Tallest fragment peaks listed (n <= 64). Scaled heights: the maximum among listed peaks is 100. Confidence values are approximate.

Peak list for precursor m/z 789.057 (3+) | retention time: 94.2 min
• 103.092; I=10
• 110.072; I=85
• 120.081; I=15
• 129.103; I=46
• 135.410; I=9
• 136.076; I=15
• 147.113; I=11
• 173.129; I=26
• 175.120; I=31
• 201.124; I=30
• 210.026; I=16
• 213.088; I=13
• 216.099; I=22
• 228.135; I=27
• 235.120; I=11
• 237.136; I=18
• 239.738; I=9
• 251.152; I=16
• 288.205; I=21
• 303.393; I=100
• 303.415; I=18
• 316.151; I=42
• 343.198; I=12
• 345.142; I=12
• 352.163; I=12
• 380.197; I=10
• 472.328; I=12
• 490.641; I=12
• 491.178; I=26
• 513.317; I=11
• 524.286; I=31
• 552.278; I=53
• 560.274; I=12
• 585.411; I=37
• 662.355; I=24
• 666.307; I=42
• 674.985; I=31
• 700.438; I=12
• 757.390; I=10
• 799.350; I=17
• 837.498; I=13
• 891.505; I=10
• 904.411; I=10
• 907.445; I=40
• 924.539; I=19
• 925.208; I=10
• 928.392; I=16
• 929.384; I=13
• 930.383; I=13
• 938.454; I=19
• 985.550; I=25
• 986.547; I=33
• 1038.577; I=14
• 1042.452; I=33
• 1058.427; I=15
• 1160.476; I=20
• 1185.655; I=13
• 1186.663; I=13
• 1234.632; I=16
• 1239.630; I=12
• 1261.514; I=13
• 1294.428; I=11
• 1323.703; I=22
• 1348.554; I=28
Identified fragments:
y1 175.120
y2 288.205
y4 472.328
y5 585.411
y6 700.438
y7 837.498
y8 924.539
y9 1038.577
y12 1323.703
y12 2+ 662.355
y16 2+ 907.445
b2 201.124
b3 316.151
b5 552.278
b9 1042.452
a2 173.129
a5 524.286
int DVH 352.163
int PDYD 491.178
imm(H) 110.072
imm(Y) 136.076
Likeliest peptide: TVDVHPDYDPSTNSHDLAIIR (confidence 99%)
Explained intensity: 43% | Bonds covered: 12 of 20 | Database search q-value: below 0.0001 | Protein: Inactive serine protease scarface (scaf, Q7K5M0) | Measured neutral mass: 2364.149 Da | Residues the ladder does not order: T1-V2, V4-H5, P6-D9, P10-T12, A18-I19

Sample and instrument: Organism of origin: Drosophila melanogaster. Proteins were proteolysed with trypsin. Fragmentation mode: HCD.